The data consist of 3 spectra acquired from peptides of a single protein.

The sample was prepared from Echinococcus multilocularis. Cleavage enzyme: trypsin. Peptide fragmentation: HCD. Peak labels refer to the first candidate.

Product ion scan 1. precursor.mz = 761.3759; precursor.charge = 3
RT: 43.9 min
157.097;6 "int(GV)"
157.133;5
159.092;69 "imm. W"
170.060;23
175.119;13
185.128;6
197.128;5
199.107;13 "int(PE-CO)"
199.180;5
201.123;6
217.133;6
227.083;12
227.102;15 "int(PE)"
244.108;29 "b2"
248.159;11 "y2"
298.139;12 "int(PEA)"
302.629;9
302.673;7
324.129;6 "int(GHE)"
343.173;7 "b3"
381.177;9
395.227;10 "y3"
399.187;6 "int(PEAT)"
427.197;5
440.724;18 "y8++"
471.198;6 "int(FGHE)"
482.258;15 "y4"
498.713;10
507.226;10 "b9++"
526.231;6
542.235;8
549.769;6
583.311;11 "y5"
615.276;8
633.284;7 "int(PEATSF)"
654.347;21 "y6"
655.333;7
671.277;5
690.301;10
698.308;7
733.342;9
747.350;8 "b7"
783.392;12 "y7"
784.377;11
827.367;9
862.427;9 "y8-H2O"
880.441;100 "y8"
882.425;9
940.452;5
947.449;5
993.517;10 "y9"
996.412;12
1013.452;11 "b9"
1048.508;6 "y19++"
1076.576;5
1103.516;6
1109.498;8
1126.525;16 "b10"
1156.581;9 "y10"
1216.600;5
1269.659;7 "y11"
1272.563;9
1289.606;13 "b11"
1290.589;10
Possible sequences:
- WGVEAFGHEIYIPEATSFTK (prob. 0.99)

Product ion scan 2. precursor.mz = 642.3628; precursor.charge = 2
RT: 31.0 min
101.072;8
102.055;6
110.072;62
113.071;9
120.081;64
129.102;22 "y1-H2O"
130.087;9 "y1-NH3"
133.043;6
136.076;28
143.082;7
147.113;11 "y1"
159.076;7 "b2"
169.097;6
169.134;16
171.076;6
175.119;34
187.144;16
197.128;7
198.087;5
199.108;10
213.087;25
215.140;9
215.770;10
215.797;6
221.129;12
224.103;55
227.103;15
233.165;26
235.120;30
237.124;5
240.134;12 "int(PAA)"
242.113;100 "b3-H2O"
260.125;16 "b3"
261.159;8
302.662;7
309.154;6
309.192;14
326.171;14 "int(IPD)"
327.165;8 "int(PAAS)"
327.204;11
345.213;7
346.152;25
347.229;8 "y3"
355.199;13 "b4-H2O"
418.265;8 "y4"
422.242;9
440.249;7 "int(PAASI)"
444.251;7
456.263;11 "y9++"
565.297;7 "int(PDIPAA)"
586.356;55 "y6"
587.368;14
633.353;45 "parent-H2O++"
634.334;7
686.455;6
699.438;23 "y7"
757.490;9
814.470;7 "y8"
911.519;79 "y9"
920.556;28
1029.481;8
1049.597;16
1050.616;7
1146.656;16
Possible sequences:
- ASTIPDIPAASIK (prob. 0.99)

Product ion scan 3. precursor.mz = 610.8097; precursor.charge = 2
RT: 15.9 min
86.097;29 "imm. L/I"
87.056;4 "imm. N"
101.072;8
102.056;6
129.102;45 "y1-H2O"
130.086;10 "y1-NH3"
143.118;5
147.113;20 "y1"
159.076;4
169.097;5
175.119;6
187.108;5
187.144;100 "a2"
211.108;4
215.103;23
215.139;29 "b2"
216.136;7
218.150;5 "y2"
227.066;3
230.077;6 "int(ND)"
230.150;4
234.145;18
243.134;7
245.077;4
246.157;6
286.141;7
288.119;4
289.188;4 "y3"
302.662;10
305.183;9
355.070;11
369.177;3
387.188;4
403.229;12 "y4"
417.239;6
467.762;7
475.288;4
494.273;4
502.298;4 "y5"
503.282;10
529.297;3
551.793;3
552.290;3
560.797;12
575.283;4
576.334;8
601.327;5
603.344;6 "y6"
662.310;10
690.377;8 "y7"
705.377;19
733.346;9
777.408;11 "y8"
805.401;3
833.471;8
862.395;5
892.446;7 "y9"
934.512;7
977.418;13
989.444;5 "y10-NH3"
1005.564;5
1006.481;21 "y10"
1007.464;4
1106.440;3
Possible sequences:
- TLNDSSTVNAAK (prob. 0.99)
Another precursor seems to contribute: VDATKETGLASK/2 at m/z 610.33, with 215.103 b2, 234.145 y2, 286.141 b3, 305.183 y3, 387.188 b4, 475.288 y5, 576.334 y6, 705.377 y7, 833.471 y8

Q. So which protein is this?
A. Rhotekin (EmuJ_001038900, A0A068YD21).

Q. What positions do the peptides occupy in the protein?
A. TLNDSSTVNAAK (386-397), WGVEAFGHEIYIPEATSFTK (616-635), ASTIPDIPAASIK (642-654).

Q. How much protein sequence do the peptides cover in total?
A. They cover 45 of 672 residues (7%).